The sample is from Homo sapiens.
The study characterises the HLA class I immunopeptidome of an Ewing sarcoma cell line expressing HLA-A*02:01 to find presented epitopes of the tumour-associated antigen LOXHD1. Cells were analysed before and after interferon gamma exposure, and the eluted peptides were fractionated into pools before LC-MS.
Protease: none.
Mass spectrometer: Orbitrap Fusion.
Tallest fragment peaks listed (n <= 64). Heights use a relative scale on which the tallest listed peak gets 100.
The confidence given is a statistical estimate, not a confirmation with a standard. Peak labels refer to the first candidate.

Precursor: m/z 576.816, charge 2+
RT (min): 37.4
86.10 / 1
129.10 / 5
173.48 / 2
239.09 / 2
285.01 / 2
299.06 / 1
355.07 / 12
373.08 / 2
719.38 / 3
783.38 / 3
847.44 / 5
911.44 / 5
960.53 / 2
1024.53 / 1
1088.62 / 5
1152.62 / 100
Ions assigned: 783.38 = y6, 911.44 = y7, 1024.53 = y8, 719.38 = y6-CH4SO, 847.44 = y7-CH4SO, 960.53 = y8-CH4SO, 1152.62 = prec, 86.10 = L/I immonium
Call: KIQSFINRM[Oxidation]
Conf.: very likely
Modified residues: oxidation on M9
Formula: C50H85N15O14S
Monoisotopic mass: 1151.6121 Da
Explained intensity: 79%
Protein: Vacuolar fusion protein CCZ1 homolog (CCZ1, P86791)
Neutral mass: 1151.617 Da
Order not shown by the fragments: S4-M9